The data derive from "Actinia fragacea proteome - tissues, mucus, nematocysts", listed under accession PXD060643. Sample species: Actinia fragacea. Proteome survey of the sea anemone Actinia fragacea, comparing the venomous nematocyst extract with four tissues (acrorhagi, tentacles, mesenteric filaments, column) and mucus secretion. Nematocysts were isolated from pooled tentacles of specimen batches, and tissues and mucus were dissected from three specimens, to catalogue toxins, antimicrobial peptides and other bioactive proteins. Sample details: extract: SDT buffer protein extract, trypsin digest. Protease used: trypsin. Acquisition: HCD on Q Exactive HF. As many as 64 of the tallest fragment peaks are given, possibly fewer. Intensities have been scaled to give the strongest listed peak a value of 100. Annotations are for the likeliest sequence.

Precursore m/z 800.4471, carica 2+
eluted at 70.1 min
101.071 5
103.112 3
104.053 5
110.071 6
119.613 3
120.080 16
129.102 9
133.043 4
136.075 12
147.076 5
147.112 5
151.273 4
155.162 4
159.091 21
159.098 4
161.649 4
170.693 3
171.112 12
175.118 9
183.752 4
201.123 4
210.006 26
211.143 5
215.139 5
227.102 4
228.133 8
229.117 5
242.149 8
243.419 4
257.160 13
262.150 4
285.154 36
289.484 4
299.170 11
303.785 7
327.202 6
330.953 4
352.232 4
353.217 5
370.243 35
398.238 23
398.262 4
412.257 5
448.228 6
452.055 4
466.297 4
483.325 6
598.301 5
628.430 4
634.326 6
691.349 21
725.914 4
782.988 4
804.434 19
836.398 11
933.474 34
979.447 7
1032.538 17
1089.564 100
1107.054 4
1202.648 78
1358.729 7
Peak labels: 1089.56 y10; 1202.65 y11; 285.15 GAGV internal; 370.24 a5; 933.47 y8; 398.24 b5; 159.09 W immonium; 691.35 y6; 804.43 y7; 1032.54 y9; 171.11 b2; 299.17 b4; 175.12 y1; 242.15 b3; 228.13 AGV internal; 1358.73 y13; 448.23 y3; 634.33 y5; 327.20 GVIG internal; 229.12 VE internal; 201.12 VE-CO internal; 262.15 y2
Candidates:
* IGAGVIGVELGSVWSR	0.99
Modified residues: none
Molecular formula: C72H118N20O21
Error: +1.0 ppm
Explained intensity: 66%
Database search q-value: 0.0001
Protein match: Dihydrolipoyl dehydrogenase (LOC116287806, A0A6P8H1U8)
Residues: 221-236
Measured neutral mass: 1598.880 Da
Order taken from the database: I1-G2, S12-V13